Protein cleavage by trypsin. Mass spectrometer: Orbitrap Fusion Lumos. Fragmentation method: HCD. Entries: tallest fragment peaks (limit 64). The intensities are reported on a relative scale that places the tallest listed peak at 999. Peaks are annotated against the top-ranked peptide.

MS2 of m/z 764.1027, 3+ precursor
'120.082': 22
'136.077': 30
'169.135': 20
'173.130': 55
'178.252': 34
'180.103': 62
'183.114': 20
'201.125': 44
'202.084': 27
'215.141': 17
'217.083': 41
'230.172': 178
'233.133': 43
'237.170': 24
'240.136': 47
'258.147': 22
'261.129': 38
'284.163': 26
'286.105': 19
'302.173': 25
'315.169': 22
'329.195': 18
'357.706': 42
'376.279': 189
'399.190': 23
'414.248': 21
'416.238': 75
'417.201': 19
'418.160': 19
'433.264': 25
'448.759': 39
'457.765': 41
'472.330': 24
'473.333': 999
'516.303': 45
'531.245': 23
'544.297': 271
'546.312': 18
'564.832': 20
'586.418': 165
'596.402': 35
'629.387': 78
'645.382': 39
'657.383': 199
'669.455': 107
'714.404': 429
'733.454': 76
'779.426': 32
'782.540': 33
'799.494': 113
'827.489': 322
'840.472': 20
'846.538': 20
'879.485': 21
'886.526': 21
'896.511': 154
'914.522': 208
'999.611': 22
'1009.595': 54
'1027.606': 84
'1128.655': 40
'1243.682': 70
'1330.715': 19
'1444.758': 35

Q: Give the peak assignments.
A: 173.130 int. IS-CO, 183.114 int. IS-H2O, 201.125 int. IS, 202.084 int. SN, 215.141 int. LT, 217.083 int. TD, 230.172 intact tag, 233.133 int. LM[+15.9949]-CO, 237.170 y2++, 240.136 int. GIS-H2O, 258.147 int. GIS, 261.129 int. LM[+15.9949], 284.163 int. SLT-H2O, 302.173 int. SLT, 315.169 int. SNL, 376.279 y1, 416.238 b2, 417.201 int. SLTD, 418.160 int. TDSN, 473.333 y2, 516.303 a3, 544.297 b3, 586.418 y3, 629.387 a4, 657.383 b4, 669.455 y4-CH4SO, 714.404 b5, 733.454 y4, 782.540 y5-CH4SO, 799.494 a6, 827.489 b6, 846.538 y5, 886.526 a7, 896.511 b7-H2O, 914.522 b7, 999.611 a8, 1009.595 b8-H2O, 1027.606 b8, 1128.655 b9, 1243.682 b10, 1330.715 b11, 1444.758 b12

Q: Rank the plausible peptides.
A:
  [+229.1629]-GEQIGISLTDSNLM[+15.9949]LPK[+229.1629] | 0.99

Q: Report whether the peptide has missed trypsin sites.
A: Zero missed sites.

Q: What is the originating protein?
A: Vitamin B12 dependent methionine synthase activation region (Dhaf_3878, B8FSA6), residues 179 to 195.

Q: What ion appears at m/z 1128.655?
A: At m/z 1128.655: b9, corresponding to the first 9 residues (GEQIGISLT), charge 1+.

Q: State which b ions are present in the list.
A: b2, b3, b4, b5, b6, b7, b8, b9, b10, b11 and b12.